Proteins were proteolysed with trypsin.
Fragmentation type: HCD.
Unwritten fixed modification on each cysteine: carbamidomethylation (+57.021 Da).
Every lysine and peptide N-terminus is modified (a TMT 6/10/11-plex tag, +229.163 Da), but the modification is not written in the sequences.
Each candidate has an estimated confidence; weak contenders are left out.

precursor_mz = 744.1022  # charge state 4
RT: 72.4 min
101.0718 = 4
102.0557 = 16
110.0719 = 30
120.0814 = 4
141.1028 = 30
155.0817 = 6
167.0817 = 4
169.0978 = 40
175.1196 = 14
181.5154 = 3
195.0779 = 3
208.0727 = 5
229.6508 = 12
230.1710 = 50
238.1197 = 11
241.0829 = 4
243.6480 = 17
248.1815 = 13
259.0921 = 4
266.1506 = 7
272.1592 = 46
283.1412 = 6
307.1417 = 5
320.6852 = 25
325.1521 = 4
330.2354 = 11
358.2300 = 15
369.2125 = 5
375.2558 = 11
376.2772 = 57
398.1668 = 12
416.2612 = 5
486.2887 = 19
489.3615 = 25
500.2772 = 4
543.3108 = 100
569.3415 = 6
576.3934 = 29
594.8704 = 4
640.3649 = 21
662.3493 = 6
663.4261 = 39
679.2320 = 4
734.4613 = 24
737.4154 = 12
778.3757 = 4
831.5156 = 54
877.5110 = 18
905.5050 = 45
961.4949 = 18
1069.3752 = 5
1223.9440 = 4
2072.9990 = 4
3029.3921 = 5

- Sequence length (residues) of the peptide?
  A total of 24 residues.

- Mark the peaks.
  376.2772 = y1 +K, 489.3615 = y2 +L, 576.3934 = y3 +S, 663.4261 = y4 +S, 734.4613 = y5 +A, 831.5156 = y6 +P, 416.2612 = y6++, 358.2300 = b1 +Q, 486.2887 = b2 +Q, 543.3108 = b3 +G, 640.3649 = b4 +P, 737.4154 = b5 +P, 905.5050 = b7 +PA, 330.2354 = a1, 877.5110 = a7, 141.1028 = internal-PA-CO, 155.0817 = internal-GP, 169.0978 = internal-PA, 241.0829 = internal-EE-H2O, 259.0921 = internal-EE, 266.1506 = internal-PPA, 283.1412 = internal-QGP, 398.1668 = internal-PAND, 101.0718 = immonium Q, 102.0557 = immonium E, 230.1710 = intact tag

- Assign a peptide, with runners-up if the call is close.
  QQGPPPAPANDS[Phospho]DNEEDAPASSLK, 99%

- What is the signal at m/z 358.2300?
  m/z 358.2300: b1, the first residue (Q), charge 1+.

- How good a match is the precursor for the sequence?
  Theory gives m/z 744.1024; the error is then -0.3 ppm.

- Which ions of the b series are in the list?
  b1, b2, b3, b4, b5 and b7.

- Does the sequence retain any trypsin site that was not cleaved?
  No, none.